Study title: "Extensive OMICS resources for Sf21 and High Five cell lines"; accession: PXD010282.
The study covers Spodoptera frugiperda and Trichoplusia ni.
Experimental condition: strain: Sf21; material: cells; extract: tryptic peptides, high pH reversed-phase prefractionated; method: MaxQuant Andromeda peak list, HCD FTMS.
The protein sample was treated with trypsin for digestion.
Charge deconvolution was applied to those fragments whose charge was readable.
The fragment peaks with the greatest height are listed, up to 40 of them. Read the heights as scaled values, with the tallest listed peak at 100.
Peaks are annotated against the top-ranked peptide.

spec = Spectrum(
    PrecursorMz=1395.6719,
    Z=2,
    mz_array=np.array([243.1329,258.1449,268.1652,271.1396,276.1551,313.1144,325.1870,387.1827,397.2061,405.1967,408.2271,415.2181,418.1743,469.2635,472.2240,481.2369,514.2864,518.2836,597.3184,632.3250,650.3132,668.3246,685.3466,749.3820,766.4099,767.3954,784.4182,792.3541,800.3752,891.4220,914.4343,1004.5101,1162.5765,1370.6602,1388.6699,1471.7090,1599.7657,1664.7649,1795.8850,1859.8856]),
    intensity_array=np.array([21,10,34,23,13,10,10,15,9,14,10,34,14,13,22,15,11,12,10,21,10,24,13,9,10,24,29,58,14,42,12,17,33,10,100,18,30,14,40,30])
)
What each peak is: y2 276.1551, y3 405.1967, y4 518.2836, y5 632.3250, y6 792.3541, y7 891.4220, y8 1004.5101, y10 1162.5765, y12 1388.6699, y17 1859.8856, b4 415.2181, b5 514.2864, b7 685.3466, b8 784.4182, y2-H2O 258.1449, y3-H2O 387.1827, y12-H2O 1370.6602, y13-CH4SO 1471.7090, y15-CH4SO 1599.7657, y17-CH4SO 1795.8850, b3-H2O 268.1652, b4-H2O 397.2061, b7-NH3 668.3246, b8-H2O 766.4099, b8-NH3 767.3954, b9-NH3 914.4343, int(LE) 243.1329, int(VGN) 271.1396, int(PVGA) 325.1870, int(GNVM[+15.9949]) 418.1743, int(PVGAM[+15.9949]) 472.2240
Rank 1: ATLEVGNVM[+15.9949]PVGAM[+15.9949]PEGTIVC[+57.0215]NLEEK
How sure: 0.99
Modifications: oxidation on M9, oxidation on M14 and carbamidomethylation on C21
Elemental formula: C117H196N30O42S3
Monoisotopic mass: 2789.3286 Da
Bonds covered: 14 of 25
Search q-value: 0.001
From protein: Large ribosomal subunit protein uL2 (RpL8, Q95V39)
Position in protein: 94-119
Protein's organism: Spodoptera frugiperda
Residues whose order the peaks leave open: A1-E4, G6-N7, P10-M14, P15-E16, G17-T18, E25-K26